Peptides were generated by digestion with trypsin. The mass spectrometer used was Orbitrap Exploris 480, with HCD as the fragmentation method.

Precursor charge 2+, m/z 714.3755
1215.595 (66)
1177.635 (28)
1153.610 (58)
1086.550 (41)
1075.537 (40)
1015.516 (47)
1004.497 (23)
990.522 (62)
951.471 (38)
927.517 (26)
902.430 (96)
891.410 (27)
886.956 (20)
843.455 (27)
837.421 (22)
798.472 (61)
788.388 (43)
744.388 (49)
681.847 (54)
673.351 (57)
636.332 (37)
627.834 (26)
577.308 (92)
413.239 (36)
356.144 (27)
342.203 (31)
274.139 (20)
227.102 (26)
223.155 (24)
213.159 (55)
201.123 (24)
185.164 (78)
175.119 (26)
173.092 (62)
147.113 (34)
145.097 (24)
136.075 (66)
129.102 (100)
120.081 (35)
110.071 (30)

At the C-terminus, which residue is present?
Arginine (R)

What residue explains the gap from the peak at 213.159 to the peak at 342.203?
For a gap of 129.044, the match is glutamate (E), with residue mass 129.043.

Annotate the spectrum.
y8 (902.430), a2 (185.164), y11 (1215.595), b2 (213.159), y9 (1015.516), y7 (788.388), y10 (1086.550), b4 (413.239), b3 (342.203), y1 (175.119)

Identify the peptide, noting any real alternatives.
VIEAINGQEGLER
How sure: 99%
Apparently also in the isolation window: VSGM(ox)AAEGGNYVFVAPDKEGK (3+, m/z 714.67): y1 (147.113), y6 (673.351), y7 (744.388), y8 (843.455), y9 (990.522)